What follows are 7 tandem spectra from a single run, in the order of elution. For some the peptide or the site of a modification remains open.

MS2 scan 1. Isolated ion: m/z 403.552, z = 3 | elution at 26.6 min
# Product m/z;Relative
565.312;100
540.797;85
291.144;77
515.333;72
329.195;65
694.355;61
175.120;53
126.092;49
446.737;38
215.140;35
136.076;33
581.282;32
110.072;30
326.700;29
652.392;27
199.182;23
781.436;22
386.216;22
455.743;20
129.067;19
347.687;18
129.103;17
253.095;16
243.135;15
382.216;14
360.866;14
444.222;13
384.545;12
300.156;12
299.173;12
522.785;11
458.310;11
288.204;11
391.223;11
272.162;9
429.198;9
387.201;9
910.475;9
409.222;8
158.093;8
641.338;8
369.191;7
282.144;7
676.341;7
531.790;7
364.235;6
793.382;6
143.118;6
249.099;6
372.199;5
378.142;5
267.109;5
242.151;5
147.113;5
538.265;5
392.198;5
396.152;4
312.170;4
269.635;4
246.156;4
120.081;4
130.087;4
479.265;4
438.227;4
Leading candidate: GAK[Acetyl]EEHGGLIR
Reliability: toss-up
Next best: [Acetyl]-GAKEEHGGLIR, toss-up
Ions assigned (first sequence):
mz,ion
540.797,y9²⁺
515.333,y5
175.120,y1
126.092,K(ac)-NH3 immonium
446.737,y8-H2O²⁺
110.072,H immonium
326.700,y6²⁺
652.392,y6
781.436,y7
455.743,y8²⁺
129.067,b2
382.216,y7-H2O²⁺
360.866,y9³⁺
384.545,y10³⁺
299.173,b3
458.310,y4
288.204,y2
391.223,y7²⁺
429.198,int K[Acetyl]EE
910.475,y8
158.093,y1-NH3
282.144,b3-NH3
531.790,y9-H2O²⁺
143.118,K(ac) immonium
378.142,int EEH-H2O
396.152,int EEH

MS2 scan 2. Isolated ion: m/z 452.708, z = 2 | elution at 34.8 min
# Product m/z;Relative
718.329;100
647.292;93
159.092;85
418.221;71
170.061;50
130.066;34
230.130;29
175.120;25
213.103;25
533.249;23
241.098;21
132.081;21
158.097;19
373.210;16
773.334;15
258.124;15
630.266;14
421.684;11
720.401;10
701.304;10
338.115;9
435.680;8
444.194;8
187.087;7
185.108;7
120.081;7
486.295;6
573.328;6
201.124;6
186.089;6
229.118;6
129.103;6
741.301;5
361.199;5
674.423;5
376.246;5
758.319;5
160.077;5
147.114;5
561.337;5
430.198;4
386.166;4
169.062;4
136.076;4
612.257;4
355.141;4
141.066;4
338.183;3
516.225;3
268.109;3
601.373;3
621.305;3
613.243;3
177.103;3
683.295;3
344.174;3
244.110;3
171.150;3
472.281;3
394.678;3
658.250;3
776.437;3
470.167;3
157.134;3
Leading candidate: WANDGWR
Reliability: near certain
Matched intensity: 56%
Cleavages seen: 6 of 6
Residues whose order the peaks leave open: none
Ions assigned:
mz,ion
718.329,y6
647.292,y5
159.092,W immonium
418.221,y3
230.130,a2
175.120,y1
533.249,y4
258.124,b2
630.266,y5-NH3
701.304,y6-NH3
444.194,precursor-NH3²⁺
186.089,int AN
361.199,y2
355.141,b3-NH3
516.225,y4-NH3
344.174,a3
244.110,int GW
470.167,b4-NH3

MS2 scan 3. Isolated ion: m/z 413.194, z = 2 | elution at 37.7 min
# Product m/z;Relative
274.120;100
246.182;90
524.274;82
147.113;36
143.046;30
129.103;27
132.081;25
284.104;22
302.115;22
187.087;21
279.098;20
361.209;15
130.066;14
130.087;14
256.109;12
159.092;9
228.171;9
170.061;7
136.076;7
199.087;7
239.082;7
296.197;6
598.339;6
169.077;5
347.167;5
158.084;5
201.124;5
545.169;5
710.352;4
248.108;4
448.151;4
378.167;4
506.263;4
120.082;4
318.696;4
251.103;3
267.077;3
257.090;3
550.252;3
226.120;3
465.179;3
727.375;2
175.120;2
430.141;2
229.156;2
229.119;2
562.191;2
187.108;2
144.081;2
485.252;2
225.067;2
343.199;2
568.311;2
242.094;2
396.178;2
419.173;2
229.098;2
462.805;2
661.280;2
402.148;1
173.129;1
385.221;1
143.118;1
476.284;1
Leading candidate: DWYDVK
Reliability: near certain
Matched intensity: 69%
Cleavages seen: 5 of 5
Residues whose order the peaks leave open: none
Ions assigned:
mz,ion
274.120,a2
246.182,y2
524.274,y4
147.113,y1
129.103,y1-H2O
284.104,b2-H2O
302.115,b2
279.098,int YD
361.209,y3
130.087,y1-NH3
159.092,W immonium
228.171,y2-H2O
136.076,Y immonium
347.167,y5-NH3²⁺
710.352,y5
378.167,int YDV
506.263,y4-H2O
251.103,int YD-CO
465.179,b3
229.156,y2-NH3
562.191,b4-H2O
343.199,y3-H2O

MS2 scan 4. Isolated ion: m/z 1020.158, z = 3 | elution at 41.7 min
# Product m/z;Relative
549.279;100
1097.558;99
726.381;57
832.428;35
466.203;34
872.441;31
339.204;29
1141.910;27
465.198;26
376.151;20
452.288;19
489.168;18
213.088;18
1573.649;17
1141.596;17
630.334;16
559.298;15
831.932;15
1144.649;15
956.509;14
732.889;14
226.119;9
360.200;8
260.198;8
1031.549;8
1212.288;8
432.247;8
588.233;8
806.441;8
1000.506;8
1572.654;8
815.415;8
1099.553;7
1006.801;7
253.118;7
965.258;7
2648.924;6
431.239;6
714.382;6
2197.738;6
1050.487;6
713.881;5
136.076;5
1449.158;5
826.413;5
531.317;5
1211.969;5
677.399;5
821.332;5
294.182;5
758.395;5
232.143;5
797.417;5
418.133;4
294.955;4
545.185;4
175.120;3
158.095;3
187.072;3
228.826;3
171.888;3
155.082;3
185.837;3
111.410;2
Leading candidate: PLQLPGAEGPAISDGEEGGGEPGAGGGAAGAAGAGR
Reliability: very likely
Matched intensity: 46%
Cleavages seen: 17 of 35
Residues whose order the peaks leave open: P1-Q3, P5-A7, G9-A11, S13-E21, G23-A24, G27-A28, G30-A31, G33-A34
Ions assigned:
mz,ion
549.279,y15²⁺
1097.558,y15
872.441,y12
339.204,b3
452.288,b4
630.334,y8
559.298,y7
1144.649,b12
226.119,int PGA
360.200,y4
1031.549,b11
806.441,b8
1000.506,y14
815.415,y11
431.239,y5
677.399,b7
758.395,y10
232.143,y2
175.120,y1
158.095,y1-NH3
187.072,int EG
155.082,int PG

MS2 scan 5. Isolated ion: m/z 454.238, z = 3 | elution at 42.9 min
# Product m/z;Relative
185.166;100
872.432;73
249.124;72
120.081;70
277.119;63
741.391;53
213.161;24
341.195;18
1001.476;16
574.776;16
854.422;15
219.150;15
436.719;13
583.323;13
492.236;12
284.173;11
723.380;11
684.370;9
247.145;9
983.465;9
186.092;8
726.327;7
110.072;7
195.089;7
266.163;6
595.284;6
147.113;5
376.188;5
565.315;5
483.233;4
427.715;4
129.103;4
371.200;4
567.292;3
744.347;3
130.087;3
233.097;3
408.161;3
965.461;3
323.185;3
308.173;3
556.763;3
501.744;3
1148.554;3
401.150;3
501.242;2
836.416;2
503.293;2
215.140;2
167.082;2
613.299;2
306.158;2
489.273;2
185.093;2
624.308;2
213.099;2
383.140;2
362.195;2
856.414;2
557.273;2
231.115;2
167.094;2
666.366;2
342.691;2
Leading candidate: LVFEMGTELGHK
Reliability: near certain
Matched intensity: 91%
Cleavages seen: 10 of 11
Residues whose order the peaks leave open: E8-L9
Ions assigned:
mz,ion
185.166,a2
872.432,y8
249.124,int FE-CO
120.081,F immonium
277.119,int FE
741.391,y7
213.161,b2
341.195,y3
1001.476,y9
574.776,y10²⁺
854.422,y8-H2O
219.150,int VF-CO
436.719,y8²⁺
583.323,y5
492.236,y9-H2O²⁺
284.173,y2
723.380,y7-H2O
684.370,y6
247.145,int VF
983.465,y9-H2O
110.072,H immonium
195.089,int GH
266.163,y2-H2O
147.113,y1
376.188,int VFE
565.315,y5-H2O
427.715,y8-H2O²⁺
129.103,y1-H2O
371.200,y7²⁺
130.087,y1-NH3
408.161,int FEM
323.185,y3-H2O
308.173,int LGH
501.744,y9²⁺ iso1
1148.554,y10
501.242,y9²⁺
489.273,b4
624.308,y11²⁺
362.195,y7-H2O²⁺
167.094,int GH-CO
666.366,y6-H2O
342.691,y6²⁺

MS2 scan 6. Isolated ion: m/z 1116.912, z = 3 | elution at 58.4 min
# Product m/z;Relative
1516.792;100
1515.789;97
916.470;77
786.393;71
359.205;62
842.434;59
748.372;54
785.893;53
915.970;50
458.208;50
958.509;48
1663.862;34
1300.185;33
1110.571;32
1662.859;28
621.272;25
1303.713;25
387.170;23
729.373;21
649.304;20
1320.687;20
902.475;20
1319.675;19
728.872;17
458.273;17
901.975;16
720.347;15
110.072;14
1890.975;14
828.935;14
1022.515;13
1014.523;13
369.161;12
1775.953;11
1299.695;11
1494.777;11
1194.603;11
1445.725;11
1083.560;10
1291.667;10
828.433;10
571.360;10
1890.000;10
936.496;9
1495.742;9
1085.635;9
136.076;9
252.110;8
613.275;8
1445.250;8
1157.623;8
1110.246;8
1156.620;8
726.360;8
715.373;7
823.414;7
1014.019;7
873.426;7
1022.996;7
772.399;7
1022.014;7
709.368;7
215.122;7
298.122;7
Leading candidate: MITAAYVPLPTYHN[Deamidated]LFPDSMTATQLLVPSR
Reliability: very likely
Matched intensity: 35%
Cleavages seen: 11 of 29
Residues whose order the peaks leave open: M1-V7, P8-Y12, P17-D18, S19-M20, T21-L25, P28-R30
Ions assigned:
mz,ion
1516.792,y14 iso1
1515.789,y14
359.205,y3
1663.862,y15 iso1
1300.185,y23²⁺
1662.859,y15
1303.713,y12
458.273,y4
110.072,H immonium
1890.975,y17
1014.523,y18²⁺
1775.953,y16
1291.667,y23-NH3²⁺
571.360,y5
1085.635,y10
136.076,Y immonium
823.414,y15-NH3²⁺
709.368,int PLPTYH

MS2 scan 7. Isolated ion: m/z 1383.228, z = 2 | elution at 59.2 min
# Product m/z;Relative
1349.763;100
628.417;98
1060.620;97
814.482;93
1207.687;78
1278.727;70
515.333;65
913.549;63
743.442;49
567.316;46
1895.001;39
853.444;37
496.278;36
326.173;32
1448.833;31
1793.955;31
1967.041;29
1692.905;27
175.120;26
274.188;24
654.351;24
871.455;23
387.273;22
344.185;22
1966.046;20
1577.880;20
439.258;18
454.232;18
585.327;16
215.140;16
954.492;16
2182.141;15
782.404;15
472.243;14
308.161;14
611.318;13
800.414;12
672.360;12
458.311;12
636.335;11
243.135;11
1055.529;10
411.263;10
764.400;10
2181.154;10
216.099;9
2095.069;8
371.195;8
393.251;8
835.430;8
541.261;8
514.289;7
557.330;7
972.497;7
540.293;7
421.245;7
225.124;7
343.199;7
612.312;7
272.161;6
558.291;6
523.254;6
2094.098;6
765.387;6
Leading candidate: ELTLGASQATTDEVAAFFVADLGAIVR
Reliability: near certain
Matched intensity: 88%
Cleavages seen: 24 of 26
Residues whose order the peaks leave open: E1-L2, L4-G5
Ions assigned:
mz,ion
1349.763,y13
628.417,y6
1060.620,y10
814.482,y8
1207.687,y11
1278.727,y12
515.333,y5
913.549,y9
743.442,y7
567.316,b6-H2O
1895.001,y18
853.444,b9-H2O
496.278,b5-H2O
326.173,b3-H2O
1448.833,y14
1793.955,y17
1967.041,y19 iso1
1692.905,y16
175.120,y1
274.188,y2
654.351,b7-H2O
871.455,b9
387.273,y3
344.185,b3
1966.046,y19
1577.880,y15
439.258,b4-H2O
585.327,b6
215.140,a2
954.492,b10-H2O
782.404,b8-H2O
800.414,b8
672.360,b7
458.311,y4
243.135,b2
216.099,int SQ
371.195,int EVAA
514.289,b5
557.330,a6
972.497,b10
225.124,b2-H2O
343.199,int TLGA
272.161,int TLG
2094.098,y20

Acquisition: Sample origin: Homo sapiens. Proteins were proteolysed with trypsin. Fragmentation = HCD.